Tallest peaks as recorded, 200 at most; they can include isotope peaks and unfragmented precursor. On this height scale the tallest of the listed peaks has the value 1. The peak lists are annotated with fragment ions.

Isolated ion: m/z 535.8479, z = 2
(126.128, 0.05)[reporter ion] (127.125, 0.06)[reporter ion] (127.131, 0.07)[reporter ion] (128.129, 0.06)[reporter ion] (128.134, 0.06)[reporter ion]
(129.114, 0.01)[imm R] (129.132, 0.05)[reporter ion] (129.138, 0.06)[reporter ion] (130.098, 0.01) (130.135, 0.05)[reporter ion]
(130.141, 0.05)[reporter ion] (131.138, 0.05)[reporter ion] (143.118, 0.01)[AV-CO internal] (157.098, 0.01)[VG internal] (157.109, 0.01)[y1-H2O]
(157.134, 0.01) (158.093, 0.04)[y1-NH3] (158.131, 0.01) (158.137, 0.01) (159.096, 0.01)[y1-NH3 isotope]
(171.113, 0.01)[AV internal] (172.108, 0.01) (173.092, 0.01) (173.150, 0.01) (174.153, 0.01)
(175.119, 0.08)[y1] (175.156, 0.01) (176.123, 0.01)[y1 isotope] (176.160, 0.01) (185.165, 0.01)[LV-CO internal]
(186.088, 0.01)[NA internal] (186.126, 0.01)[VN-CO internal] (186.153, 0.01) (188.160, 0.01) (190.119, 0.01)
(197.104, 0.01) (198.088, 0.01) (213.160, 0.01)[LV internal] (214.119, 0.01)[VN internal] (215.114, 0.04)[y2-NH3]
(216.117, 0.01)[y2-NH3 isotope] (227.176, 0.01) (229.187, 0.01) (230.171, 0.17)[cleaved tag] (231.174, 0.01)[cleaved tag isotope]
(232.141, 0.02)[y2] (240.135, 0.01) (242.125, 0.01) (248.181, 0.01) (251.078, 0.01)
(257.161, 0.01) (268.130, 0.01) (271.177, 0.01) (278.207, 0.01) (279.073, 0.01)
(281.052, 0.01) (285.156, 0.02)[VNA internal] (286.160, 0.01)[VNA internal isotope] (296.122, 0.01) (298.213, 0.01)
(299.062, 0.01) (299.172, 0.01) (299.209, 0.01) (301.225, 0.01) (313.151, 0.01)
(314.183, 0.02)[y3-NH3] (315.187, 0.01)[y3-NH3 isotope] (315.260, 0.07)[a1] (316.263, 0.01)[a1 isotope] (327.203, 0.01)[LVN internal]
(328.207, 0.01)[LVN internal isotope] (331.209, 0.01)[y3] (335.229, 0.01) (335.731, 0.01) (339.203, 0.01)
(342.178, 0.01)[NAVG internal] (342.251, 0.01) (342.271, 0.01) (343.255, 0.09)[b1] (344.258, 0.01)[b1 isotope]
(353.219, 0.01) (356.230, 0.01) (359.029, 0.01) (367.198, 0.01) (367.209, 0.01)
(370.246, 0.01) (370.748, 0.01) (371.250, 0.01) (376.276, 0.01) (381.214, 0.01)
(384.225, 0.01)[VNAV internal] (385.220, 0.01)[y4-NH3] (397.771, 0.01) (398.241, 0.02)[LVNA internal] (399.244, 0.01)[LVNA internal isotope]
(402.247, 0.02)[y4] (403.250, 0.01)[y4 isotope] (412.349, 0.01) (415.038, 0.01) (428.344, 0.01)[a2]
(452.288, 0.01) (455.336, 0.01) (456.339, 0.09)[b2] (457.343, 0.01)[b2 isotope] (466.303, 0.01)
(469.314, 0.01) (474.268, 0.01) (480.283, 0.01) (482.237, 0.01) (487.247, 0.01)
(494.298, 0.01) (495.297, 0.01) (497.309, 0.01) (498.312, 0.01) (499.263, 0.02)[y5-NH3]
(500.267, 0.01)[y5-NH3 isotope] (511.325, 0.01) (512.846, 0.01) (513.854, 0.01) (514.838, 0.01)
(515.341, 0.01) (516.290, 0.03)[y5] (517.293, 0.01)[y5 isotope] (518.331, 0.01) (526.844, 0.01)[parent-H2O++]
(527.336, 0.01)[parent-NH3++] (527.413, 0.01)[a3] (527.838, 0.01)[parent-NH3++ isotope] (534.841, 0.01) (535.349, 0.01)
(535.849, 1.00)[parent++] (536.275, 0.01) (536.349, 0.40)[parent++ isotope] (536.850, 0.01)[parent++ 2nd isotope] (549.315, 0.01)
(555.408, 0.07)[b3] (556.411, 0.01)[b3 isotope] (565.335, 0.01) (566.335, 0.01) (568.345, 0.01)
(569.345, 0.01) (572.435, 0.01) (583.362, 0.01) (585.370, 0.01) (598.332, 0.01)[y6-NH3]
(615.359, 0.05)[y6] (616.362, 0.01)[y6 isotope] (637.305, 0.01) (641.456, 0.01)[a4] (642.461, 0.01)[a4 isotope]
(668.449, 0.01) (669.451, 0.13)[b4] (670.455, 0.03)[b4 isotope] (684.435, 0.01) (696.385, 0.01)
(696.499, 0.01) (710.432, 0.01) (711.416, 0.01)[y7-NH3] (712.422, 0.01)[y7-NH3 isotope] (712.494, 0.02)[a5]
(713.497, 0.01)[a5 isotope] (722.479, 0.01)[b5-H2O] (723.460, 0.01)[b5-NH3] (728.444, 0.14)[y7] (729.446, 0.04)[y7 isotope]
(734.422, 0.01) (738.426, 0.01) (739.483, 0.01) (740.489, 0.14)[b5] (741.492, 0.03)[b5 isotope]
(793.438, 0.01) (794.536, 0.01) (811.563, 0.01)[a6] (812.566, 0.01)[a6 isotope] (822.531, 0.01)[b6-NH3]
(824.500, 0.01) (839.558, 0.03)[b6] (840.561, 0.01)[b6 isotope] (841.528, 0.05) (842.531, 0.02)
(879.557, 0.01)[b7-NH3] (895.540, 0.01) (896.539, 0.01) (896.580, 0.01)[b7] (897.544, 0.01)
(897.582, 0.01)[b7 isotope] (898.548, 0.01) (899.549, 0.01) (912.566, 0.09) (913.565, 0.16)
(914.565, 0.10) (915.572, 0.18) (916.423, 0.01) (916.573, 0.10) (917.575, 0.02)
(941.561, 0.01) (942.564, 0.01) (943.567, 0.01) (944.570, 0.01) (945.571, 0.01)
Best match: [+229.1629]-ILVNAVGR
Confidence in the match: firm
Other contenders: nothing close
Molecular formula: C45[13C]4H88N13[15N]O12
Explained intensity: 78%
Species: Drosophila melanogaster

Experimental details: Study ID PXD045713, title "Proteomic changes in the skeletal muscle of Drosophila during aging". The sample originates from Drosophila melanogaster. Experimental condition: run type: fraction series; strain: w1118; material: thorax (skeletal muscle), male; mixed conditions: age 1 week and 8 weeks; fraction: 13. Digestion was done with trypsin. The mass spectrometer used was Orbitrap Fusion, with HCD as the fragmentation method.